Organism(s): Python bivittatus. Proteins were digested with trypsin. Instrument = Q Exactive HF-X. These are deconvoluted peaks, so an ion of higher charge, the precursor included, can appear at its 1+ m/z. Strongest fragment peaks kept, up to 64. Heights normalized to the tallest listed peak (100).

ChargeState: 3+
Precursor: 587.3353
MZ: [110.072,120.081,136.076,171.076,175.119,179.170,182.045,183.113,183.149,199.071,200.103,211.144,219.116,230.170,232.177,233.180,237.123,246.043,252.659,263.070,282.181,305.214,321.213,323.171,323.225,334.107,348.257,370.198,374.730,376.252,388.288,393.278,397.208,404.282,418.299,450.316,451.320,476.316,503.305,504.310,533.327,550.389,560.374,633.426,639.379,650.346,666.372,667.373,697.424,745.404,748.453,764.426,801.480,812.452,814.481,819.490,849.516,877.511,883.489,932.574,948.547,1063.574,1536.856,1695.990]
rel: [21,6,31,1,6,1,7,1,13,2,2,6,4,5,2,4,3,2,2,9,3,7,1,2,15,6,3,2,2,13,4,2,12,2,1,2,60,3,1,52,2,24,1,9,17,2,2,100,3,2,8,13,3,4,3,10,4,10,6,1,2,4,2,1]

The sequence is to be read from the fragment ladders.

Converting the precursor at m/z 587.3353 (3+) to neutral mass gives 1758.984 Da.

y series (read from the C-terminus; start 19.018, water plus a proton):
y1 451.320: +432.302 = K(+304.21)
y2 550.389: +99.069 = V
y3 697.424: +147.035 = M(+15.99)
y4 812.452: +115.028 = D
y5 883.489: +71.037 = A
MH+ exceeds the last y ion by 876.50, corresponding to unidentified residues

Stepping through the b ions from the N-terminus, beginning from a proton (1.007):
b1 376.252: +375.245 = A with the terminal +304.21
b2 504.310: +128.058 = Q
b3 667.373: +163.063 = Y
b4 764.426: +97.053 = P
b5 877.511: +113.085 = L/I
b6 948.547: +71.036 = A
b7 1063.574: +115.027 = D
Spacing between the final b ion and MH+ minus water: 678.41 = unidentified residues

The matched sequence, [TMTpro]-AQYPIADM[Oxidation]VK[TMTpro], has a theoretical mass of 1758.984 Da. These steps cannot tell L from I.

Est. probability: 99%
Peak identities:
ion	m/z
Y immonium	136.076
int. PI-CO	183.149
int. PI	211.144
int. DM[Oxidation]	263.070
int. PIA	282.181
intact tag	305.214
int. ADM[Oxidation]	334.107
a1	348.257
b1	376.252
int. PIAD	397.208
y1	451.320
a2	476.316
b2	504.310
y2	550.389
y3-CH4SO	633.426
a3	639.379
b3-NH3	650.346
b3	667.373
y3	697.424
y4-CH4SO	748.453
b4	764.426
y4	812.452
y5-CH4SO	819.490
a5	849.516
b5	877.511
y5	883.489
y6-CH4SO	932.574
b6	948.547
b7	1063.574